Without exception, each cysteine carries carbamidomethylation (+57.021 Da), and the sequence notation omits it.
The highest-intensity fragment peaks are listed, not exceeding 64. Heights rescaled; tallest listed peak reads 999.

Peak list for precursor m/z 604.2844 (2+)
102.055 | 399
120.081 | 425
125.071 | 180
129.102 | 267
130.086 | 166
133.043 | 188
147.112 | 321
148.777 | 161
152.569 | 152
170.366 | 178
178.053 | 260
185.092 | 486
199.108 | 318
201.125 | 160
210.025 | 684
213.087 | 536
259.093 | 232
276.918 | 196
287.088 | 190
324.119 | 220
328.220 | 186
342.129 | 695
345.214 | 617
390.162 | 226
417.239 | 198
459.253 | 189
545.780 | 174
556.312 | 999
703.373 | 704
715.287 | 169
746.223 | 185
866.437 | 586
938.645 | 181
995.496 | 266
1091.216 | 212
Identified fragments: 147.112 = y1 +K; 345.214 = y3 +PT; 459.253 = y4 +N; 556.312 = y5 +P; 703.373 = y6 +F; 866.437 = y7 +Y; 995.496 = y8 +E; 213.087 = b2 +DP; 342.129 = b3 +E; 129.102 = y1-18; 130.086 = y1-17; 324.119 = b3-18; 185.092 = a2; 199.108 = internal PT; 102.055 = Imm-E; 120.081 = Imm-F
Plausible peptides:
  DPEYFPNPTK - confident
Mods: none
Calculated mass: 1206.5557 Da
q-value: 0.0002
Observed mass: 1206.554 Da
Order not fixed by the main ion series: D1-P2, P8-T9

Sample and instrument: The protease here was trypsin. Spectra were recorded on Q Exactive using HCD fragmentation.